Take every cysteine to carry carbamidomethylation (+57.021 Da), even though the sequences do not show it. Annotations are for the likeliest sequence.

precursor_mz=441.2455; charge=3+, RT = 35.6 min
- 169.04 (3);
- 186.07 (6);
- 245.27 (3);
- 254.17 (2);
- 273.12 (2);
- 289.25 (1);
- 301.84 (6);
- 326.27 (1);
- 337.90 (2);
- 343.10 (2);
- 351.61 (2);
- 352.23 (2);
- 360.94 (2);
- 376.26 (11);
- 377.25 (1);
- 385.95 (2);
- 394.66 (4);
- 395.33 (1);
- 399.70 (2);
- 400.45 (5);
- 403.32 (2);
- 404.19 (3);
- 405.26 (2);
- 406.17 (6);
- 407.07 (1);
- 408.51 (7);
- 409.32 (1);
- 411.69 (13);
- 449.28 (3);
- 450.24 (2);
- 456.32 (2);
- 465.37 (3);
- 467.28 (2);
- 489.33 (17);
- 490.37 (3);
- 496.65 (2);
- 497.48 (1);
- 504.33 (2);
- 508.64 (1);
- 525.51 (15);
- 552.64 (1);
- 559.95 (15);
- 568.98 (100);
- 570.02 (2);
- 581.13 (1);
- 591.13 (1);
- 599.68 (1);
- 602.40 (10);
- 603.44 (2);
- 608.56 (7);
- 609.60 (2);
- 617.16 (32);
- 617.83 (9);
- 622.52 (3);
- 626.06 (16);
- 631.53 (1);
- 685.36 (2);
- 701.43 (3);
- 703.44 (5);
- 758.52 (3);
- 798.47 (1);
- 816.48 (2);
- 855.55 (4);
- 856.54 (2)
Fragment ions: 376.26 y4; 489.33 y5 +L; 602.40 y6 +I; 301.84 y6++; 701.43 y7 +V; 758.52 y8 +G; 855.55 y9 +P; 525.51 y11++ +GH; 568.98 y12++ +S; 626.06 y13++ +N; 186.07 b2 +AN; 559.95 y12-H2O++; 617.16 y13-H2O++; 411.69 y13-H2O+++; 169.04 b2-NH3; 449.28 b5-H2O; 377.25 y4 M+1; 490.37 y5 M+1; 603.44 y6 M+1; 856.54 y9 M+1
Peptide call: ANSGHPGVILSAAK
P(correct): 99%
Matched intensity: 71%
Backbone bonds with an ion: 9 of 13
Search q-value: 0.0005
Protein match: transketolase (tktA, Q600M4)
Location: 25-38
Species: Mesomycoplasma hyopneumoniae

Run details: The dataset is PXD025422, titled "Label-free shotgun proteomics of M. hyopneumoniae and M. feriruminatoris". Species listed for the study: Mesomycoplasma hyopneumoniae 232 and Mycoplasma feriruminatoris. The protease here was trypsin. Acquired on LTQ Orbitrap Velos with CID. Fragment masses are of low resolution, good to about 0.5 m/z.